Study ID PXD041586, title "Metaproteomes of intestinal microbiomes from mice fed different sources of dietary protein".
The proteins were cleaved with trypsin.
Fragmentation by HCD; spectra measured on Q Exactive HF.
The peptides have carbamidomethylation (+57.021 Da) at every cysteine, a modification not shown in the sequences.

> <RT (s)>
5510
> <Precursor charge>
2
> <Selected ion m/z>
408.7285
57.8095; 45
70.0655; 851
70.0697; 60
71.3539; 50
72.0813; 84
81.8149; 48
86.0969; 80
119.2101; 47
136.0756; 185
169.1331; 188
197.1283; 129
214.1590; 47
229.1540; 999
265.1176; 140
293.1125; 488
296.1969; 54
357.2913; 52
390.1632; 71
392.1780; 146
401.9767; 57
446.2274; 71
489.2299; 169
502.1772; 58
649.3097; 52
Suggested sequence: YEVPVPL
Est. probability: 0.90
Modifications: none; Elemental formula: C40H61N7O11; Matched intensity: 84%; Cleavages seen: 4 of 6; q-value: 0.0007; Specificity: one end was not made by the enzyme; Order taken from the database: Y1-E2, P6-L7
Annotated peaks: y2 +PL (229.1540); b2 +YE (293.1125); b3 +V (392.1780); b4 +P (489.2299); a2 (265.1176); internal-VP-CO (169.1331); internal-VP (197.1283); internal-VPV (296.1969); imm P (70.0655); imm V (72.0813); imm L/I (86.0969); imm Y (136.0756)